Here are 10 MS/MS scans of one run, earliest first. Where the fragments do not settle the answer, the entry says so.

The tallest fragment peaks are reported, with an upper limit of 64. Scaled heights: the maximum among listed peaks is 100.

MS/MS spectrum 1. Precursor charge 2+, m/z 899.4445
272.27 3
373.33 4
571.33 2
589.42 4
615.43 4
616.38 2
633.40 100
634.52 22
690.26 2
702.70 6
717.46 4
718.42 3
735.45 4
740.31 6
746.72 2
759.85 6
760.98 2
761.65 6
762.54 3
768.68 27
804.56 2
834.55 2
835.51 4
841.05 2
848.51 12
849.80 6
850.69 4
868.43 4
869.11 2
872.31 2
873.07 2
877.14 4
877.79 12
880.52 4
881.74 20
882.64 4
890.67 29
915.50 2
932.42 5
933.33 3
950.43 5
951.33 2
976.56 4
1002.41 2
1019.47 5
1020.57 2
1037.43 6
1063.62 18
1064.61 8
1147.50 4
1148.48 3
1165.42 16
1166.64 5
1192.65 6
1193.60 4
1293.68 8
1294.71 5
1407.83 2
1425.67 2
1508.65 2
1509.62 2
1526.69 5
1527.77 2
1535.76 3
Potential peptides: {"VYGGQTESQSKPYTPR": "99%"}
Identified fragments: 272.27: y2 | 373.33: y3 | 589.42: b6-NH3 | 615.43: y5-H2O | 633.40: y5 | 634.52: y5 iso1 | 717.46: b7-H2O | 735.45: b7 | 768.68: y14^2 | 848.51: y7 | 890.67: prec-H2O^2 | 932.42: b9-H2O | 933.33: b9-H2O iso1 | 950.43: b9 | 951.33: b9 iso1 | 976.56: y8 | 1019.47: b10-H2O | 1037.43: b10 | 1063.62: y9 | 1064.61: y9 iso1 | 1147.50: b11-H2O | 1165.42: b11 | 1192.65: y10 | 1193.60: y10 iso1 | 1293.68: y11 | 1294.71: y11 iso1 | 1425.67: b13 | 1526.69: b14 | 1527.77: b14 iso1 | 1535.76: y14

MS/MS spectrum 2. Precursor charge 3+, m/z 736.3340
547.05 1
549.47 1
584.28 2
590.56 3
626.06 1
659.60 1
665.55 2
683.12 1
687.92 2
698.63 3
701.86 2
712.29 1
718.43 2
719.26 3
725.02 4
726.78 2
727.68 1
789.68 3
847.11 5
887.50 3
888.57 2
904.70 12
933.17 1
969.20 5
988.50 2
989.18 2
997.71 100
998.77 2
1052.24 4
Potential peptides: {"NVGEDDVNNASPEEAEAYRK": "90%"}
Identified fragments: 590.56: y10^2 | 665.55: y18^3 | 698.63: y19^3 | 719.26: y6-H2O | 789.68: y14^2 | 847.11: y15^2 | 904.70: y16^2 | 969.20: y17^2 | 997.71: y18^2

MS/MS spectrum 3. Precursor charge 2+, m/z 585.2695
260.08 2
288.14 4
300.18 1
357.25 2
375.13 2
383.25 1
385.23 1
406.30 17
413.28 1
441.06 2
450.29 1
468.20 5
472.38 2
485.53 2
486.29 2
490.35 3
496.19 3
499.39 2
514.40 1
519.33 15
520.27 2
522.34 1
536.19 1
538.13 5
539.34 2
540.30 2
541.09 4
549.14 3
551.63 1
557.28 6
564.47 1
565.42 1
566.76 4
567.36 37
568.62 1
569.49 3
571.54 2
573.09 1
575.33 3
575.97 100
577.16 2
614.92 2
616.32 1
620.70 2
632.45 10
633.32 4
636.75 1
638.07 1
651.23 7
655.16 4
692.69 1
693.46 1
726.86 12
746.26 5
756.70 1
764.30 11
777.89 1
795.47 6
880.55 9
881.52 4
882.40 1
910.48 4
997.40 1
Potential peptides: {"DGSDYILN[Deamidated]GSK": "90%"}
Identified fragments: 260.08: b3 | 357.25: b4-H2O | 375.13: b4 | 406.30: y4 | 519.33: y5 | 538.13: b5 | 575.97: prec-H2O^2 | 632.45: y6 | 651.23: b6 | 746.26: b7-H2O | 764.30: b7 | 795.47: y7 | 910.48: y8

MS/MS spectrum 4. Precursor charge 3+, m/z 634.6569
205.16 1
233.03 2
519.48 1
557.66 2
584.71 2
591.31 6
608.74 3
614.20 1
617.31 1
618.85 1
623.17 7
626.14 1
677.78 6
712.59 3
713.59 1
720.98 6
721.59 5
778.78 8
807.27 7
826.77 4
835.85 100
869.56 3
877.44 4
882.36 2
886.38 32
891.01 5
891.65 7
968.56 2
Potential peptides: {"MTGGN[Deamidated]SWQQAKPVEIVR": "60%", "MTGGNSWQ[Deamidated]QAKPVEIVR": "15%", "MTGGNSWQQ[Deamidated]AKPVEIVR": "15%"}
Identified fragments (top candidate): 233.03: b2 | 591.31: y16^3 | 677.78: y11^2 | 720.98: y12^2 | 778.78: y13^2 | 807.27: y14^2 | 835.85: y15^2 | 886.38: y16^2

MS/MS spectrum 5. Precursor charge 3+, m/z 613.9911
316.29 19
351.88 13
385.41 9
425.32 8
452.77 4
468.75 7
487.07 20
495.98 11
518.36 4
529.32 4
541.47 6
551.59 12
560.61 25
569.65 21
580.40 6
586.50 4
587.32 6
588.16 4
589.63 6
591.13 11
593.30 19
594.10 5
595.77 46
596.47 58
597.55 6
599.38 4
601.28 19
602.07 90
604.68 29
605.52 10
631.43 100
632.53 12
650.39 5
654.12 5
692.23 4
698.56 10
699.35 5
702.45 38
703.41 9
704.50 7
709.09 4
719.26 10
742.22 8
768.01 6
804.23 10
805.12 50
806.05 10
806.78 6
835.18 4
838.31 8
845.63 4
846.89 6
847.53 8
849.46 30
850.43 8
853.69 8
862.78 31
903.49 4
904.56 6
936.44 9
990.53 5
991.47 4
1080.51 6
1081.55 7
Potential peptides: {"GLKLEFN[Deamidated]TSFAPQTGTK": "85%", "GLKLEFNTSFAPQTGTK picked at isotope +1": "5%"}
Identified fragments (top candidate): 316.29: y6^2 | 351.88: y7^2 | 425.32: y8^2 | 452.77: b8^2 | 468.75: y9^2 | 541.47: b5 | 596.47: b11-H2O^2 | 631.43: y6 | 632.53: y6 iso1 | 650.39: y12^2 | 654.12: b12^2 | 702.45: y7 | 703.41: y7 iso1 | 847.53: b16^2 | 849.46: y8 | 850.43: y8 iso1 | 904.56: b8 | 936.44: y9

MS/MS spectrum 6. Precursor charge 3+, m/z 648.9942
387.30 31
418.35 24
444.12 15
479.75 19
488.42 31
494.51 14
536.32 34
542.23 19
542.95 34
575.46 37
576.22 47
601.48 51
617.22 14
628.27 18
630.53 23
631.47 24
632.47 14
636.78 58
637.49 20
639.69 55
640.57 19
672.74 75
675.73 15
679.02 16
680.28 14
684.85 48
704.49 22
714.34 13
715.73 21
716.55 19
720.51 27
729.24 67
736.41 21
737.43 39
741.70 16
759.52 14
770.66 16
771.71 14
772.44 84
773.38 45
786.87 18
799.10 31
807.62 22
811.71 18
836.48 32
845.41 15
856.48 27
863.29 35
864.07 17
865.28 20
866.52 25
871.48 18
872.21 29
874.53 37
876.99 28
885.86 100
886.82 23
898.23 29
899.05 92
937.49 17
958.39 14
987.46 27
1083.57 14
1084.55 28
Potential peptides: {"GHYTEGAELIDSALDVVR": "90%"}
Identified fragments: 479.75: b9^2 | 488.42: y4 | 494.51: y9^2 | 536.32: b10^2 | 601.48: y5 | 637.49: b12^2 | 672.74: y6 or b13^2 | 759.52: y7 | 786.87: b15^2 | 836.48: b16^2 | 845.41: b8 | 874.53: y8 | 885.86: b17^2 | 958.39: b9 | 987.46: y9

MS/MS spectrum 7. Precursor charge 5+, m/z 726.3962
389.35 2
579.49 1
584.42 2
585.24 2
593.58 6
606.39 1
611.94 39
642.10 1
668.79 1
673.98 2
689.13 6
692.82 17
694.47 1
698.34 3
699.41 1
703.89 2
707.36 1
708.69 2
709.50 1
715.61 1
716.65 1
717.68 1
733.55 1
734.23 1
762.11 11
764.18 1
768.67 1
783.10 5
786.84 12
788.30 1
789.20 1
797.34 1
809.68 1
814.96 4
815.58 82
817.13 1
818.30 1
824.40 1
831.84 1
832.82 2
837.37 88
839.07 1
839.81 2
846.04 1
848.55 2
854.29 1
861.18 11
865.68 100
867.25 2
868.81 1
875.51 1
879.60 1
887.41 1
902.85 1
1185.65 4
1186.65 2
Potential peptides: {"GLLSDVLPYKVPGVADTVVKDNGIRPSTIEQMSK picked at isotope +1": "40%", "GLLSDVLPYKVPGVADTVVKDN[Deamidated]GIRPSTIEQMSK": "20%", "another sequence or form": "40%"}
Identified fragments (top candidate): 585.24: b6 | 593.58: b11^2 | 698.34: b7 | 699.41: b7 iso1 | 814.96: y23^3 | 1185.65: b11 | 1186.65: b11 iso1

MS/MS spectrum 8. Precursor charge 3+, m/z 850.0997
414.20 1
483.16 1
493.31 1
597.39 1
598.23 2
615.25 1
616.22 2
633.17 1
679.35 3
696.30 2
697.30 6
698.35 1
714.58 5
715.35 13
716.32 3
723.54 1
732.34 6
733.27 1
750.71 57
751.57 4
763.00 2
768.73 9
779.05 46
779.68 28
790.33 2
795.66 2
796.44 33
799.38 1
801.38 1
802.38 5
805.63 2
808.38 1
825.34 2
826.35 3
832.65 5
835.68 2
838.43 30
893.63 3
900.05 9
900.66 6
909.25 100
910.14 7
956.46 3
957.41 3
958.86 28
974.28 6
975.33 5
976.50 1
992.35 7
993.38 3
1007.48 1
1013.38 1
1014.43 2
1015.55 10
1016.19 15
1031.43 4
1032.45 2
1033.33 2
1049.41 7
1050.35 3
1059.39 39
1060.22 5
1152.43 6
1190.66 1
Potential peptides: {"GSTWSNVEMGPPDAILGITEAFKK": "90%"}
Identified fragments: 616.22: b6-NH3 | 715.35: b14^2 or b7-NH3 | 732.34: b7 | 733.27: b7 iso1 | 750.71: y14^2 | 768.73: y21^3 | 779.05: y15^2 | 893.63: y8 | 900.05: y17-H2O^2 | 909.25: y17^2 | 958.86: y18^2 | 992.35: b9 | 993.38: b9 iso1 | 1015.55: y19^2 | 1031.43: b10-H2O | 1049.41: b10 | 1050.35: b10 iso1 | 1059.39: y20^2

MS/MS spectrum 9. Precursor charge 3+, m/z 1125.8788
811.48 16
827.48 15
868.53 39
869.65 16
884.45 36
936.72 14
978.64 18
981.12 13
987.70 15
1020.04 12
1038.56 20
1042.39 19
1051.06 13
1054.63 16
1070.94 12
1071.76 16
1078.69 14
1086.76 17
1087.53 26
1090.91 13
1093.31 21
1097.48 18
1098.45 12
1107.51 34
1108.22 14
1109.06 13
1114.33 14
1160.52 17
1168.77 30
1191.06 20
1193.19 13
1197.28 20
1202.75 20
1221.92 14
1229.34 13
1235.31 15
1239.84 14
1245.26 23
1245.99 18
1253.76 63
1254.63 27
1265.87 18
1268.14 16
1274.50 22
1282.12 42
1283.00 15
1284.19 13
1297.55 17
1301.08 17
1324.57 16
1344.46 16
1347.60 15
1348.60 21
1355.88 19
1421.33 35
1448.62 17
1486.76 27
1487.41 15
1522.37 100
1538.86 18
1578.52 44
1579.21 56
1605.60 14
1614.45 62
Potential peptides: {"M[Oxidation]DMAISALFDGDLSKAEDVFYGLGFMMALAK picked at isotope +2": "15%", "MDM[Oxidation]AISALFDGDLSKAEDVFYGLGFMMALAK picked at isotope +2": "10%", "another sequence or form": "75%"}
Identified fragments (top candidate): 811.48: y7 | 868.53: y8 | 869.65: y8 iso1 | 1038.56: y10 | 1197.28: b22^2 | 1253.76: b23^2 | 1282.12: b24^2 | 1348.60: y12 | 1421.33: b26^2 | 1486.76: b27^2 | 1522.37: b28^2 | 1579.21: b29^2

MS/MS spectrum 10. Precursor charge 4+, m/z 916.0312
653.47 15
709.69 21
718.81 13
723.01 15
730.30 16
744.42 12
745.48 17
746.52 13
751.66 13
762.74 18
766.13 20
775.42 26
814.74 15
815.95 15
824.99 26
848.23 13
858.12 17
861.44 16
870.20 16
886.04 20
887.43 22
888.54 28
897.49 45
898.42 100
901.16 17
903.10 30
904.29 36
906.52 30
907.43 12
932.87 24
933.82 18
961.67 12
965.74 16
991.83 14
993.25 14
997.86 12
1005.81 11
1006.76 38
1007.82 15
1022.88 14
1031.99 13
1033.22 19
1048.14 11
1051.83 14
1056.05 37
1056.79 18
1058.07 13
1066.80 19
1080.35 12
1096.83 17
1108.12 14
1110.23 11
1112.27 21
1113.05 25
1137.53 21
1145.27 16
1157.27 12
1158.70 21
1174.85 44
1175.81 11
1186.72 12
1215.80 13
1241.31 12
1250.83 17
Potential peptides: {"QNLPNLMNLLATILVFGIVIYFQGFRVDLPIK picked at isotope +1": "60%", "another sequence or form": "40%"}
Identified fragments: 897.49: a8 | 898.42: b16^2 | 1006.76: y17^2 | 1033.22: b19^2 | 1056.05: y18^2

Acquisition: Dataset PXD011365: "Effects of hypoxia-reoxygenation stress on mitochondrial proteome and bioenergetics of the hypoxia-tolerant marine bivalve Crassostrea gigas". The sample was prepared from Magallana gigas. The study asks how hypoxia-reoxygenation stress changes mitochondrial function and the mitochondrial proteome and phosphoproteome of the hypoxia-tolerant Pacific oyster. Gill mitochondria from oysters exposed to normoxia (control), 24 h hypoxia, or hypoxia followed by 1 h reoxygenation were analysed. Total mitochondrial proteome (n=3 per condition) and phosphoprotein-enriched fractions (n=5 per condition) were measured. Sample conditions: material: gill mitochondria. Protein digestion was performed with trypsin. Frag. method: CID. Low-resolution MS/MS; allow 0.5 m/z on fragment masses.